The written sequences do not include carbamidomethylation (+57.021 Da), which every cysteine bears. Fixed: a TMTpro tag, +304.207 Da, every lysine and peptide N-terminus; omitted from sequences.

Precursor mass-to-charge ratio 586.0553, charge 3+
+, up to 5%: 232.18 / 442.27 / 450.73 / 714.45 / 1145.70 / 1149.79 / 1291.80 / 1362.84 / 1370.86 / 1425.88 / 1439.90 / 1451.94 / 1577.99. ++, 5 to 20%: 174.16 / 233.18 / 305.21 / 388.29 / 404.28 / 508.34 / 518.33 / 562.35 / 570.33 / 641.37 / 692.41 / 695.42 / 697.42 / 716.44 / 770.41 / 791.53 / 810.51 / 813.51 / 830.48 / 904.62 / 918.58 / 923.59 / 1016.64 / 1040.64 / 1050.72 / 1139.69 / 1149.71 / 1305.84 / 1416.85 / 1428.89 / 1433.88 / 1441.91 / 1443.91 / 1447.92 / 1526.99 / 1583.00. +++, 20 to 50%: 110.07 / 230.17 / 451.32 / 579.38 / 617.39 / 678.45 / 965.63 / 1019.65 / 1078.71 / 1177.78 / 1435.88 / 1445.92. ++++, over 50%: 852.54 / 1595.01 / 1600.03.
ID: KDLLVQK (0.99)
Formula: C62[13C]21H145N13[15N]6O20; Calculated monoisotopic mass: 1755.1440 Da; Precursor error: +0.0 ppm; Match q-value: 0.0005; Measured neutral mass: 1755.144 Da
Peaks accounted for: tag ion = 305.21 | y1+ = 451.32 | y2-NH3+ = 562.35 | y2+ = 579.38 | y3+ = 678.45 | y4+ = 791.53 | b2+ = 852.54 | y5+ = 904.62 | b3+ = 965.63 | y6+ = 1019.65 | a4+ = 1050.72 | b4+ = 1078.71 | a5+ = 1149.79 | b5+ = 1177.78 | b6+ = 1305.84

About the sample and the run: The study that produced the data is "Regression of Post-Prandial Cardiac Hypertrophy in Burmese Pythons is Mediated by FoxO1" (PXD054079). The sample was obtained from Python bivittatus. Digestion enzyme: trypsin. Spectra were acquired on Q Exactive HF-X. Processing: isotope clusters collapsed and converted to charge 1; other peaks left as measured.